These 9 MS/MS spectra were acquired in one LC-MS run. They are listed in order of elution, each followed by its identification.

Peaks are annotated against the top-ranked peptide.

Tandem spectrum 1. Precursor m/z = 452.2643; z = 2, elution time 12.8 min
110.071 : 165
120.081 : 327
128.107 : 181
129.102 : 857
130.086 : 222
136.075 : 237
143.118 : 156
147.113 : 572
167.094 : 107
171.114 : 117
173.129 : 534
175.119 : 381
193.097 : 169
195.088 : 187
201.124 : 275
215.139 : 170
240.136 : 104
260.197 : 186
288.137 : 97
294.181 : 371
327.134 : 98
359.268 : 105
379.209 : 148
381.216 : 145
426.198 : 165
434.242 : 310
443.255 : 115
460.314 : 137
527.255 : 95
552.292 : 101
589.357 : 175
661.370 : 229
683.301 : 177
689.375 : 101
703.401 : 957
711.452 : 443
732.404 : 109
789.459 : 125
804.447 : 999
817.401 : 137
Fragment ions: 147.113 y1+, 260.197 y2+, 359.268 y3+, 460.314 y4+, 589.357 y5+, 703.401 y6+, 804.447 y7+, 201.124 b2+, 129.102 y1-H2O+, 130.086 y1-NH3+, 426.198 b4-H2O+, 173.129 a2+, 443.255 p-H2O++
Putative peptide: VTNETVLK
Assignment confidence: very high
Other contenders: none close

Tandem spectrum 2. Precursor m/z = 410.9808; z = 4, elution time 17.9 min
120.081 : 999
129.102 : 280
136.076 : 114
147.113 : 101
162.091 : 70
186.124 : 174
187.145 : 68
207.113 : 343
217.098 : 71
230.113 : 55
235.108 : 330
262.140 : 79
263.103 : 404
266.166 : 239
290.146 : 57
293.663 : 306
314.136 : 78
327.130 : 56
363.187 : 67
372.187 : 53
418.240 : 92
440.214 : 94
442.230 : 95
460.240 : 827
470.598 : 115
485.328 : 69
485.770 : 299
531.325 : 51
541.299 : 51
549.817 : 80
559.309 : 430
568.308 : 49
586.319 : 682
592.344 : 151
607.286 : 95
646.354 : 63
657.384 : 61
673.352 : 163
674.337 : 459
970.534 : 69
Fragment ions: 290.146 y2+, 418.240 y3+, 531.325 y4+, 266.166 y4++, 646.354 y5+, 970.534 y9+, 485.770 y9++, 549.817 y10++, 541.299 y10-NH3++, 186.124 a2+
Putative peptide: NVETVKPGGLDLKDR
Assignment confidence: high
Other contenders: none close
Probably co-isolated: FDVPTDK [z=2] - 147.113 y1+, 262.140 y2+, 263.103 b2+, 363.187 y3+, 460.240 y4+, 559.309 y5+, 674.337 y6+

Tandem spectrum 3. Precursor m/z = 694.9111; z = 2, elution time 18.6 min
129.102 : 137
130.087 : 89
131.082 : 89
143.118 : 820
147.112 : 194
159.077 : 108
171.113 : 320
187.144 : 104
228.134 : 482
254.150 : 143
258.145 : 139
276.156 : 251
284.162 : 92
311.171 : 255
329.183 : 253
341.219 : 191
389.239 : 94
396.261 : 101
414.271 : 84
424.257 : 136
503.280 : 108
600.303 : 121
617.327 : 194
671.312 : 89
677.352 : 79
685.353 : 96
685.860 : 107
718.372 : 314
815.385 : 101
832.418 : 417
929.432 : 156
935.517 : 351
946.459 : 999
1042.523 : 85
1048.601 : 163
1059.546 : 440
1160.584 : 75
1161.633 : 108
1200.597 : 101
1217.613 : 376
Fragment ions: 147.112 y1+, 935.517 y9+, 1048.601 y10+, 228.134 b2+, 341.219 b3+, 129.102 y1-H2O+, 130.087 y1-NH3+
Putative peptide: INLISTNSTVAKK
Assignment confidence: high
Other contenders: none close
Probably co-isolated: GIGTLNNTNNIEK [z=2] - 171.113 b2+, 276.156 y2+, 329.183 b4+, 389.239 y3+, 503.280 y4+, 617.327 y5+, 718.372 y6+, 832.418 y7+, 946.459 y8+, 1059.546 y9+, 1160.584 y10+, 1217.613 y11+

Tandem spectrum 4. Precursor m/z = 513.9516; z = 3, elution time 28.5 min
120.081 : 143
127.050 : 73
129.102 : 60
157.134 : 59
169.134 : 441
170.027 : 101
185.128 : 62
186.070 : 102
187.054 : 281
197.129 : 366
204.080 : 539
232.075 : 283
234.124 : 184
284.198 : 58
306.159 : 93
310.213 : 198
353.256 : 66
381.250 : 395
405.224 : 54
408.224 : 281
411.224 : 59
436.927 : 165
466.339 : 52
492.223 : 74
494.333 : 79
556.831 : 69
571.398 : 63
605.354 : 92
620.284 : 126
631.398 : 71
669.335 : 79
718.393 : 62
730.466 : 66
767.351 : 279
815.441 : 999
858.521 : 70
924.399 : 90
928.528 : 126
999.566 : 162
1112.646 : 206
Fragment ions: 411.224 y3+, 718.393 y6+, 815.441 y7+, 408.224 y7++, 928.528 y8+, 999.566 y9+, 1112.646 y10+, 556.831 y10++, 436.927 y12+++, 232.075 b2+, 129.102 y1-H2O+, 204.080 a2+, 157.134 internal LA-CO, 169.134 internal PV-CO, 185.128 internal LA, 197.129 internal PV, 284.198 internal VLA, 310.213 internal PVL, 381.250 internal PVLA, 405.224 internal IPGH, 494.333 internal PVLAI, 669.335 internal PGHITY
Putative peptide: GC[+71.0371]PVLAIPGHITYK
Assignment confidence: high
Other contenders: none close

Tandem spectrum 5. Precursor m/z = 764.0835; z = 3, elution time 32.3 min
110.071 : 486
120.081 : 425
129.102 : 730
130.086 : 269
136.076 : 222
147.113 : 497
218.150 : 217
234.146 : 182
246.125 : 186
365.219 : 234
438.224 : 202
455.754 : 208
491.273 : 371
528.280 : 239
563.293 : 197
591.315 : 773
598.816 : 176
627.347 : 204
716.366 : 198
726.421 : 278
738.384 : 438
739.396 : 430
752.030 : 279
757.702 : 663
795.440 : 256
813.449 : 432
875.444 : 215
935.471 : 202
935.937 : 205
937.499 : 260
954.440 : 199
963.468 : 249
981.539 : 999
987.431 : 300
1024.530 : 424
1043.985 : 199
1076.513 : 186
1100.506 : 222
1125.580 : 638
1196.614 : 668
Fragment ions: 147.113 y1+, 234.146 y2+, 937.499 y8+, 1024.530 y9+, 1125.580 y10+, 563.293 y10++, 1196.614 y11+, 598.816 y11++, 739.396 y14++, 528.280 b5+, 627.347 b6+, 726.421 b7+, 813.449 b8+, 455.754 b9++, 981.539 b10+, 491.273 b10++, 129.102 y1-H2O+, 130.086 y1-NH3+, 795.440 b8-H2O+, 120.081 imm F
Putative peptide: NGEKVVVSPAIATSDAEKIFSK
Assignment confidence: very high
Other contenders: none close

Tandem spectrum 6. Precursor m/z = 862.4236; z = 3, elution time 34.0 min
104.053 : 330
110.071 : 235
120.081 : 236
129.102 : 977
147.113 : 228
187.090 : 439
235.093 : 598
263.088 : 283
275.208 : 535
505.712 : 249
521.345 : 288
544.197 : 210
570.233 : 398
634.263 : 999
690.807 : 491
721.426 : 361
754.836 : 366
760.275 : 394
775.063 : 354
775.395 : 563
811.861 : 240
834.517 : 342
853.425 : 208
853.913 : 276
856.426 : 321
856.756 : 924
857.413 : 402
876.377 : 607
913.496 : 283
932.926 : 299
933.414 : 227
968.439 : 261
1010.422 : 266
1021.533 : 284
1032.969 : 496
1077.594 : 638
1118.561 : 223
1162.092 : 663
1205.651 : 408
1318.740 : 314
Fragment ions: 147.113 y1+, 275.208 y2+, 521.345 y4+, 721.426 y6+, 834.517 y7+, 1077.594 y9+, 1205.651 y10+, 1318.740 y11+, 913.496 y15++, 1021.533 y17++, 1118.561 y19++, 1162.092 y20++, 775.063 y20+++, 263.088 b2+, 544.197 b5+, 760.275 b7+, 1010.422 b9+, 505.712 b9++, 570.233 b10++, 634.263 b11++, 690.807 b12++, 754.836 b13++, 811.861 b14++, 876.377 b15++, 932.926 b16++, 968.439 b17++, 1032.969 b18++, 129.102 y1-H2O+, 235.093 a2+, 856.426 p-H2O+++, 856.756 p-NH3+++, 104.053 imm M, 110.071 imm H, 120.081 imm F, 775.395 y20+++ isotope
Putative peptide: MMSGHTDLHEQLQNELAEFVKK
Assignment confidence: very high
Other contenders: none close

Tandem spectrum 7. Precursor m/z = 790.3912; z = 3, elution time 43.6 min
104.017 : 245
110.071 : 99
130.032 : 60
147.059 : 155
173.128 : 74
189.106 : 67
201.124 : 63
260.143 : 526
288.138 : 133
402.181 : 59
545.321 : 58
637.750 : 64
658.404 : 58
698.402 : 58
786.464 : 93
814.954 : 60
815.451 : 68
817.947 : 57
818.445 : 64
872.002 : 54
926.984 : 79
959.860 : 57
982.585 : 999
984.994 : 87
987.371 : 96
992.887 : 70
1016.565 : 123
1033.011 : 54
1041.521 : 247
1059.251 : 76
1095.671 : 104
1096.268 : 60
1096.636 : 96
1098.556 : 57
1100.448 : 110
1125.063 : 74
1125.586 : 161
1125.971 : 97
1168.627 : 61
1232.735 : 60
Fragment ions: 545.321 y4+, 658.404 y5+, 786.464 y6+, 982.585 y8+, 1095.671 y9+, 1232.735 y10+, 817.947 y13++, 926.984 y15++, 1041.521 y17++, 288.138 b2+, 402.181 b3+, 637.750 b10++, 1033.011 y17-NH3++, 147.059 a1+, 260.143 a2+, 110.071 imm H, 818.445 y13++ isotope
Putative peptide: C[+71.0371]LNDSMWSEHIPVQIIAWR
Assignment confidence: high
Other contenders: none close

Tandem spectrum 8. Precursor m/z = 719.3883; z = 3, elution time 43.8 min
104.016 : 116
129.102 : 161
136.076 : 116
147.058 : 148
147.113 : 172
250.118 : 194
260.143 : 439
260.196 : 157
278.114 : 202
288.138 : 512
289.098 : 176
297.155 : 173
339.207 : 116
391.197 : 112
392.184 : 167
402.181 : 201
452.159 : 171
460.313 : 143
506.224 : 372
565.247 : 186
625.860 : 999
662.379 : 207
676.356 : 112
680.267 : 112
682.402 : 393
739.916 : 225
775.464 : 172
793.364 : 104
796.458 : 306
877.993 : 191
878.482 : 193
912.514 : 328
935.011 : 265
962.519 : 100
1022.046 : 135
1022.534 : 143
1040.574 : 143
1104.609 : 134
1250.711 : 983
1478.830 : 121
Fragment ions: 147.113 y1+, 260.196 y2+, 460.313 y4+, 662.379 y6+, 775.464 y7+, 912.514 y8+, 1040.574 y9+, 1250.711 y11+, 625.860 y11++, 682.402 y12++, 1478.830 y13+, 739.916 y13++, 796.458 y14++, 877.993 y15++, 935.011 y16++, 1022.046 y17++, 288.138 b2+, 402.181 b3+, 565.247 b4+, 793.364 b6+, 129.102 y1-H2O+, 260.143 a2+, 250.118 internal NY-CO, 278.114 internal NY, 289.098 internal C[+71.0371]N, 391.197 internal NYL, 392.184 internal YLD, 452.159 internal C[+71.0371]NY, 506.224 internal NYLD, 136.076 imm Y
Putative peptide: IC[+71.0371]NYLDIPLQHISDSILK
Assignment confidence: high
Other contenders: none close

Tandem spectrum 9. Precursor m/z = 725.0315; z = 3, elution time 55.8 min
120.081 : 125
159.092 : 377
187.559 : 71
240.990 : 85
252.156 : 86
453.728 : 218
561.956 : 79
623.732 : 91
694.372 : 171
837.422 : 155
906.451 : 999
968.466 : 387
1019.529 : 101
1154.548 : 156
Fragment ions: 694.372 y5+, 906.451 y7+, 453.728 y7++, 1019.529 y8+, 837.422 b7+, 968.466 b8+, 1154.548 b9+, 120.081 imm F, 159.092 imm W
Putative peptide: ARDLFYAMWIPDLFMQR
Assignment confidence: high
Other contenders: none close

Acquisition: Species in the dataset: Cellulophaga lytica and Pseudosulfitobacter pseudonitzschiae. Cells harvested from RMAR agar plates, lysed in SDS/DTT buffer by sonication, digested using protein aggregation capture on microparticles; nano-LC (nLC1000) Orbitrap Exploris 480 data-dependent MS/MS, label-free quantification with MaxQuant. Conditions of this sample: material: cells from agar colonies; medium: RMAR agar (1.2% agar). Proteins were cut into peptides with trypsin. Setup: Orbitrap Exploris 480, HCD.